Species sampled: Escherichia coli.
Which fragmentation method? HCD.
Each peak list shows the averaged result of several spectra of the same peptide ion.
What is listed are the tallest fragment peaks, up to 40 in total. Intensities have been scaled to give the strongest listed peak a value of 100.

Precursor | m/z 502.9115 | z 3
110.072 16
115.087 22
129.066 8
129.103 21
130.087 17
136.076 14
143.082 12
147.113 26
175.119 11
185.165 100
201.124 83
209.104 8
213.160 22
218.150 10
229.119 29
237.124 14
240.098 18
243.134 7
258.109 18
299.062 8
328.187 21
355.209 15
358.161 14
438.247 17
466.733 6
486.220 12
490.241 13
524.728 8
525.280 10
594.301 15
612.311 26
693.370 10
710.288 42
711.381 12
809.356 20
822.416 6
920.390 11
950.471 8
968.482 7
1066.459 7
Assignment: LVDIEQVSST[+79.9663]HAK [0.70]; LVDIEQVSS[+79.9663]THAK [0.25]
The fragments leave the site open.
Protein: DNA-directed RNA polymerase subunit alpha (rpoA, P0A7Z4) | Organism: Escherichia coli
Peak identities under the best match: a(2)+ 185.165 | y(2)-NH3+ 201.124 | y(6)+ 710.288 | int. DI 229.119 | y(6)-H3PO4+ 612.311 | y(1)+ 147.113 | b(2)+ 213.160 | y(1)-H2O+ 129.103 | b(3)+ 328.187 | y(7)+ 809.356 | int. EQ-H2O 240.098 | int. EQ 258.109 | y(1)-NH3+ 130.087 | y(4)-H3PO4+ 438.247 | H immonium 110.072 | y(3)+ 355.209 | int. DIE 358.161 | y(7)-H3PO4+ 711.381 | int. DIEQ 486.220 | y(8)-NH3+ 920.390 | y(5)-H3PO4+ 525.280 | y(2)+ 218.150 | int. HA 209.104 | y(9)-H2O++ 524.728 | int. IE 243.134 | y(9)-H3PO4+ 968.482 | y(9)+ 1066.459